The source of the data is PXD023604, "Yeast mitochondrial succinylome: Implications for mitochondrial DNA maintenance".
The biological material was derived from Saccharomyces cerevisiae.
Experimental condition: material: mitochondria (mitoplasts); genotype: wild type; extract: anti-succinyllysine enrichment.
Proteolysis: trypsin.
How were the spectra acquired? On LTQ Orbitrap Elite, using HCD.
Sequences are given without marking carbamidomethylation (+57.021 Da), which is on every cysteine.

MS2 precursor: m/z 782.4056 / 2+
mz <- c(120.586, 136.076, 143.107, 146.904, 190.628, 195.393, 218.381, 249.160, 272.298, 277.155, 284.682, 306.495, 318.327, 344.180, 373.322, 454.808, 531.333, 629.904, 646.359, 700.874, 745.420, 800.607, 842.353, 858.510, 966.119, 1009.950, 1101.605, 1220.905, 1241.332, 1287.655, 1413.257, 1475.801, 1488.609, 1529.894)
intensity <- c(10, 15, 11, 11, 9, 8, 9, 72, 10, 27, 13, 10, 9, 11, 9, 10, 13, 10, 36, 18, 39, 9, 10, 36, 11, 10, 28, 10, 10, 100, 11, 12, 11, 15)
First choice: YIGENELVDGISVR
Estimated probability: 0.99
Modifications: none
Molecular formula: C68H110N18O24
Bond coverage: 7 of 13
Organism: Saccharomyces cerevisiae
Observed mass: 1562.797 Da
Residues whose order the peaks leave open: G3-E4, N5-E6, G10-R14
Identified fragments: immonium Y at 136.076, a2 at 249.160, b2 at 277.155, y5 at 531.333, y6 at 646.359, y13++ at 700.874, y7 at 745.420, y8 at 858.510, y10 at 1101.605, y12 at 1287.655